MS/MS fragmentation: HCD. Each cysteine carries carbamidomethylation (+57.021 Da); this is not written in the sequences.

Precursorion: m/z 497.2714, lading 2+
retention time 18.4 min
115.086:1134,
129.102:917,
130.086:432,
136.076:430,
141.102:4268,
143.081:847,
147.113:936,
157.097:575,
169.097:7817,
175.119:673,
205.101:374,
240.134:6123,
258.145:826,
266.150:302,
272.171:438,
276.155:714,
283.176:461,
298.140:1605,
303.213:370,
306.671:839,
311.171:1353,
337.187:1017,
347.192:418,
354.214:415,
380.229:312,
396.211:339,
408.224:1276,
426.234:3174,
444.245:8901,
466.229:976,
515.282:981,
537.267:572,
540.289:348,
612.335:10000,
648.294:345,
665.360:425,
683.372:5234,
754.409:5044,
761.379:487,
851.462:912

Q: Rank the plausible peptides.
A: AAPAAPAPAEK
Probability correct: 0.99

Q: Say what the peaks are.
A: 147.113 -> y1; 276.155 -> y2; 347.192 -> y3; 444.245 -> y4; 515.282 -> y5; 258.145 -> y5 2+; 612.335 -> y6; 306.671 -> y6 2+; 683.372 -> y7; 754.409 -> y8; 851.462 -> y9; 426.234 -> y9 2+; 143.081 -> b2; 240.134 -> b3; 311.171 -> b4; 129.102 -> y1-H2O; 130.086 -> y1-NH3; 665.360 -> y7-H2O; 115.086 -> a2; 283.176 -> a4; 141.102 -> int. AP-CO; 169.097 -> int. AP; 266.150 -> int. PAP; 298.140 -> int. PAE; 337.187 -> int. PAAP; 408.224 -> int. PAAPA; 466.229 -> int. PAPAE

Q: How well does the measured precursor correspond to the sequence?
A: Referenced to the computed m/z of 497.2718, the error is -0.9 ppm.

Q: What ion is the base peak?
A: Assignment for m/z 612.335: y6, i.e. the last 6 residues (PAPAEK), charge 1+.

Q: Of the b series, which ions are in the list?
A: b2, b3 and b4.